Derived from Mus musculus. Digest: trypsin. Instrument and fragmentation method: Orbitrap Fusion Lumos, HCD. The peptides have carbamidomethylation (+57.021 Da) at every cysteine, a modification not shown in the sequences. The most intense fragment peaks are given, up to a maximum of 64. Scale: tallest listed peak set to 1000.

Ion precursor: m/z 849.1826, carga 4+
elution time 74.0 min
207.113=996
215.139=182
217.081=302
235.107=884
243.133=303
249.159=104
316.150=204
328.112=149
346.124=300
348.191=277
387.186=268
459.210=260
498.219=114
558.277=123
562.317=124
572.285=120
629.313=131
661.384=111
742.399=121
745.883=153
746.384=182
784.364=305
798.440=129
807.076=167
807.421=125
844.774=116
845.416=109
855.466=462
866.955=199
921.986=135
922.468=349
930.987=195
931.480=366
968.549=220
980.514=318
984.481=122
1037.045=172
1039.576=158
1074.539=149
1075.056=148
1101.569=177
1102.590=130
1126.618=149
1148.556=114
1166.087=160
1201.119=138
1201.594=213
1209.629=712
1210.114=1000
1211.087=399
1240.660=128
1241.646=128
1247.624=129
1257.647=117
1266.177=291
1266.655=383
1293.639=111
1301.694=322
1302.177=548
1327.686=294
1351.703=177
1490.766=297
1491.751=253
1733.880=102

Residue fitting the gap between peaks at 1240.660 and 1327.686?
They sit 87.026 apart, and that matches serine (S) (residue mass 87.032).

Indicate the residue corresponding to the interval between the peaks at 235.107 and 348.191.
Spacing 113.084 -> leucine or isoleucine (L/I), residue mass 113.084.

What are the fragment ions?
562.317 = y5; 661.384 = y6; 798.440 = y7; 855.466 = y8; 968.549 = y9; 1039.576 = y10; 1126.618 = y11; 1240.660 = y12; 1327.686 = y13; 1490.766 = y14; 745.883 = y14^2; 866.955 = y15^2; 930.987 = y16^2; 980.514 = y17^2; 1037.045 = y18^2; 1101.569 = y19^2; 1166.087 = y20^2; 1209.629 = y21^2; 1266.177 = y22^2; 1301.694 = y23^2; 235.107 = b2; 348.191 = b3; 921.986 = y16-H2O^2; 922.468 = y16-NH3^2; 1201.119 = y21-NH3^2; 1257.647 = y22-NH3^2; 845.416 = b8-H2O; 207.113 = a2; 215.139 = int TI; 217.081 = int ES; 243.133 = int LE; 316.150 = int SEV; 328.112 = int ESE-H2O; 346.124 = int ESE; 387.186 = int SEVA; 459.210 = int LESE; 746.384 = y14^2 13C

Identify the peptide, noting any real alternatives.
AYLESEVAISEELVQK[+114.0429]YSNSALGHVNSTIK - 0.99

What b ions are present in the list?
b2 and b3.

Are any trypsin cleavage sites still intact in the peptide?
It has none.